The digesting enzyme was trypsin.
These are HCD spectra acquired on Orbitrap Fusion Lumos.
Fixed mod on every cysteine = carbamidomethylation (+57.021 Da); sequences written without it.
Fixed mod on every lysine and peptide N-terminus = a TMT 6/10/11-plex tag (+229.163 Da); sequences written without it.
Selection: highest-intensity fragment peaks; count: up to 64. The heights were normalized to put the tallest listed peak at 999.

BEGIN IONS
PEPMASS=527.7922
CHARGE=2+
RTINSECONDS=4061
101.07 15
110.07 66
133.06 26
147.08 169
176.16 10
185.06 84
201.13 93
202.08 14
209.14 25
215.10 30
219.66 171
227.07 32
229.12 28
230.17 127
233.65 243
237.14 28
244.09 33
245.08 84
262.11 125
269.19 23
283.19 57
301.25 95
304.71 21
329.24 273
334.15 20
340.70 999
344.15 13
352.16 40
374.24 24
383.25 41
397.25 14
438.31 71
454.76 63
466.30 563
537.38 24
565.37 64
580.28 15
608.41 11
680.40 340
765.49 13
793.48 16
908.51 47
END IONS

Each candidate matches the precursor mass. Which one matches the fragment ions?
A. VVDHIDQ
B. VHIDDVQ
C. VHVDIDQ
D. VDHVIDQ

VHVDIDQ, candidate C. The counts of b and y ions that match are 9 for A, 5 for B, 11 for C and 9 for D.

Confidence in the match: almost certain, 99%
Matched peaks:
ion	m/z
y1	147.08
y2	262.11
b1	329.24
b2	466.30
b3	565.37
b4	680.40
b4++	340.70
b5	793.48
b5++	397.25
b6	908.51
b6++	454.76
y2-H2O	244.09
y2-NH3	245.08
a1	301.25
a2	438.31
a3	537.38
a5	765.49
int DI-CO	201.13
int HV-CO	209.14
int VD	215.10
int DI	229.12
int HV	237.14
int DID	344.15
int HVD	352.16
Imm-Q	101.07
Imm-H	110.07
cleaved tag	230.17